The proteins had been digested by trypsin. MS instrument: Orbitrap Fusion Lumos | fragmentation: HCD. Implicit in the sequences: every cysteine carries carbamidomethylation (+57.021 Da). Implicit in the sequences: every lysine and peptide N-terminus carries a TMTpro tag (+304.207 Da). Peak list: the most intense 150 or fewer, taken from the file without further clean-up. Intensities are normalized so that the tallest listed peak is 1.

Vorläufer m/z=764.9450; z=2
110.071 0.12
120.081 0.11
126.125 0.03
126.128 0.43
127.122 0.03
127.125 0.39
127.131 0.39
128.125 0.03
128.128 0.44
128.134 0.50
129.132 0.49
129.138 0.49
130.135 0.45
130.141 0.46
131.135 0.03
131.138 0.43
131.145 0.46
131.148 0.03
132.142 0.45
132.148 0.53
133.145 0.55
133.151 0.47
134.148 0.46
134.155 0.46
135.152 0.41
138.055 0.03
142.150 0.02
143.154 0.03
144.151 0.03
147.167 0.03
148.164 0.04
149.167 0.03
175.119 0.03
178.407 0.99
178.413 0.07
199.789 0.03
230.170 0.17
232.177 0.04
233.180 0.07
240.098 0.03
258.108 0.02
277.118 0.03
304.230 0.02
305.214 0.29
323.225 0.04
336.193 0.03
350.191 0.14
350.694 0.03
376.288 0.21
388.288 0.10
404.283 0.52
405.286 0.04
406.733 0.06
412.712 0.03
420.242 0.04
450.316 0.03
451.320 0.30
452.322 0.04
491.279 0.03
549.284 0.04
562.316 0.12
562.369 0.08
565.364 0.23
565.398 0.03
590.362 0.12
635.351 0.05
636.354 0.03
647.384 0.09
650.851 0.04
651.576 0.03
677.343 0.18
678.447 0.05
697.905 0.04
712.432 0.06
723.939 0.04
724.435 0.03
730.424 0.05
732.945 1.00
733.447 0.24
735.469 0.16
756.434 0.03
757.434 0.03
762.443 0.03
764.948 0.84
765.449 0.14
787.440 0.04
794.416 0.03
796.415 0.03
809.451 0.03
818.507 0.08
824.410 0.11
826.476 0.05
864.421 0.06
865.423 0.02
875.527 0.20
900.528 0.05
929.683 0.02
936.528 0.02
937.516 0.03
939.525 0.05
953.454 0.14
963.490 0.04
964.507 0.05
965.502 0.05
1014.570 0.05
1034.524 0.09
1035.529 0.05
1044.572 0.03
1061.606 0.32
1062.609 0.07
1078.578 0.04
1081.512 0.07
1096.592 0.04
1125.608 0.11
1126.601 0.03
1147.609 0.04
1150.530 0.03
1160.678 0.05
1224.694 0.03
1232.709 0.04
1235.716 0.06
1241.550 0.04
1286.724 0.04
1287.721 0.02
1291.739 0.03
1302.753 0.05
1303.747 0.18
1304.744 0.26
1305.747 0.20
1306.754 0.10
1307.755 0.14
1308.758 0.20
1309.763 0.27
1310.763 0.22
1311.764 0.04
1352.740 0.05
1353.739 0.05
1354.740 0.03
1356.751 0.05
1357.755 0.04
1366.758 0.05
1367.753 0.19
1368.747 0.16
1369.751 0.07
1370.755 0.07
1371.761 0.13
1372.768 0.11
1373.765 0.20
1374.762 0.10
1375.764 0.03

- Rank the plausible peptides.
  VWGM(ox)GLNK (0.99)

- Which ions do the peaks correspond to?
  126.125 reporter ion | 126.128 reporter ion | 127.122 reporter ion | 127.125 reporter ion | 127.131 reporter ion | 128.125 reporter ion | 128.128 reporter ion | 128.134 reporter ion | 129.132 reporter ion | 129.138 reporter ion | 130.135 reporter ion | 130.141 reporter ion | 131.135 reporter ion | 131.138 reporter ion | 131.145 reporter ion | 131.148 reporter ion | 132.142 reporter ion | 132.148 reporter ion | 133.145 reporter ion | 133.151 reporter ion | 134.148 reporter ion | 134.155 reporter ion | 135.152 reporter ion | 305.214 tag ion | 376.288 a1 | 404.283 b1 | 405.286 b1 13C | 451.320 y1 | 452.322 y1 13C | 562.369 a2 | 565.364 y2 | 590.362 b2 | 647.384 b3 | 678.447 y3 | 730.424 b4-CH4SO | 732.945 precursor-CH4SO++ | 733.447 precursor-CH4SO++ 13C | 735.469 y4 | 756.434 precursor-NH3++ | 764.948 precursor++ | 765.449 precursor++ 13C | 787.440 b5-CH4SO | 794.416 b4 | 818.507 y5-CH4SO | 875.527 y6-CH4SO | 900.528 b6-CH4SO | 939.525 y6 | 1014.570 b7-CH4SO | 1061.606 y7-CH4SO | 1062.609 y7-CH4SO 13C | 1078.578 b7 | 1125.608 y7

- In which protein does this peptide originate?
  RCC1-like G exchanging factor-like protein (RCC1L, Q96I51), residues 131 to 138.

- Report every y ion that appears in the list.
  y1, y2, y3, y4, y6 and y7.